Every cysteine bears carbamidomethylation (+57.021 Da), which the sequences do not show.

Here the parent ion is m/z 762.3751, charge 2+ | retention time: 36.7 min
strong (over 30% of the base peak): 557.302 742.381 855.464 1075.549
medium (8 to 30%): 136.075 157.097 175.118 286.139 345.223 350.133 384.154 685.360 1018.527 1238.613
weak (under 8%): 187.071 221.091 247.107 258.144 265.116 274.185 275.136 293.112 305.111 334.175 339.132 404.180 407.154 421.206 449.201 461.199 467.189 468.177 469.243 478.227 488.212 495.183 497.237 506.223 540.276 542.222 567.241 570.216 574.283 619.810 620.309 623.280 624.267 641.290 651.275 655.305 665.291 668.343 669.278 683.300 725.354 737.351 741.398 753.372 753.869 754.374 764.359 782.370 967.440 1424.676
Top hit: VGEYGYLGQPN(deam)AVR (0.99)
Modified residues: deamidation on N11 | Chemical formula: C68H102N18O22 | Theoretical neutral mass: 1522.7416 Da | Precursor mass error: -3.9 ppm | Bond coverage: 12 of 13 | Taxon: Homo sapiens | Order not shown by the fragments: P10-N11
Fragment annotation:
y7	742.381
y8	855.464
y10	1075.549
y5	557.302
b3	286.139
y9	1018.527
imm Y	136.075
y11	1238.613
y3	345.223
b2	157.097
y6	685.360
int(GEY)	350.133
int(YGY)	384.154
y1	175.118
a4	421.206
int(GEYG)	407.154
int(GE)	187.071
int(YG)	221.091
b5	506.223
b4	449.201
a5	478.227
int(EY)	293.112
a7	754.374
y5-NH3	540.276
y7-NH3	725.354
int(GYL)	334.175
b7	782.370
b7-H2O	764.359
a3	258.144
b5-H2O	488.212
b6-H2O	651.275
y13	1424.676
y2	274.185
b9	967.440
prec-NH3(2+)	753.869
int(EY-CO)	265.116
y11(2+) M+1	620.309
prec-H2O(2+)	753.372
y11(2+)	619.810
int(YGYL)	497.237

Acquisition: The sample analysed here came from Homo sapiens. Digestion enzyme: trypsin. Peptide fragmentation: HCD.